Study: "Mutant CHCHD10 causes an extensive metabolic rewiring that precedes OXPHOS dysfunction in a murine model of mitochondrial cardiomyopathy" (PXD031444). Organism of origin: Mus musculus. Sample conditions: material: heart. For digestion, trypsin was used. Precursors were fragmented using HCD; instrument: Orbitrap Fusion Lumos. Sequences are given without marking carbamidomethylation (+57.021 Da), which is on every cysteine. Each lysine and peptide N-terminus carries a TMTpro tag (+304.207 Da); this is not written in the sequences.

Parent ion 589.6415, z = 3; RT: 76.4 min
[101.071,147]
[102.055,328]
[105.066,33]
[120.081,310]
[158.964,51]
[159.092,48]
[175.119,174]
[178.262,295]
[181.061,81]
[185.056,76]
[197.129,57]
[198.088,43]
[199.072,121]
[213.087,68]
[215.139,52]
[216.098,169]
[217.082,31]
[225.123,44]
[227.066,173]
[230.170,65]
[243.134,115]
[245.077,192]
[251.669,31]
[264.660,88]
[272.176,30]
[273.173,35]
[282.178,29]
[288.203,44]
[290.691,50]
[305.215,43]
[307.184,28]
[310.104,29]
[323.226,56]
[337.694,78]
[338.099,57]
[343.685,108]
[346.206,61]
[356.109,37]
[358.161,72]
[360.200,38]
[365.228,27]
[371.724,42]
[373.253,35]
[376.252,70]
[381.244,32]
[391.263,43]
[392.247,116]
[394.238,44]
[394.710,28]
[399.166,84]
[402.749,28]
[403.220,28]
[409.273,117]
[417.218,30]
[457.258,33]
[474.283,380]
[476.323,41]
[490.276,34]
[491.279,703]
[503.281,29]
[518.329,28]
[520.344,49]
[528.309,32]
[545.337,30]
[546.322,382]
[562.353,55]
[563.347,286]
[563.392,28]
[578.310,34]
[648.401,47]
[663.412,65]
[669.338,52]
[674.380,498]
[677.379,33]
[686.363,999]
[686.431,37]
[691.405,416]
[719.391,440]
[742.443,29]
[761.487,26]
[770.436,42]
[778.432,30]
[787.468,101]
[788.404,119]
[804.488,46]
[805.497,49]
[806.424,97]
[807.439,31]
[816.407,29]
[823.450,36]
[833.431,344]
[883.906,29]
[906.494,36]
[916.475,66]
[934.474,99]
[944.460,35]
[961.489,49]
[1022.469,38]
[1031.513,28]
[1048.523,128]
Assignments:
* 175.119 = y1 +R
* 288.203 = y2 +I
* 474.283 = y3 +W
* 686.363 = y5 +PD
* 343.685 = y5²⁺
* 833.431 = y6 +F
* 417.218 = y6²⁺
* 961.489 = y7 +Q
* 1048.523 = y8 +S
* 376.252 = b1 +A
* 491.279 = b2 +D
* 719.391 = b4 +VE
* 806.424 = b5 +S
* 934.474 = b6 +Q
* 457.258 = y3-NH3
* 669.338 = y5-NH3
* 816.407 = y6-NH3
* 944.460 = y7-NH3
* 788.404 = b5-H2O
* 916.475 = b6-H2O
* 562.353 = a3
* 778.432 = a5
* 198.088 = internal SQ-H2O
* 199.072 = internal ES-H2O
* 213.087 = internal PD
* 216.098 = internal SQ
* 217.082 = internal ES
* 399.166 = internal PDW
* 101.071 = imm. Q
* 102.055 = imm. E
* 120.081 = imm. F
* 159.092 = imm. W
* 305.215 = intact tag
Possible sequences: {"ADVESQFPDWIR": 0.99}
Elemental formula: C74[13C]7H120N18[15N]2O24
Cleavages seen: 9 of 11
Order taken from the database: V3-E4, P8-D9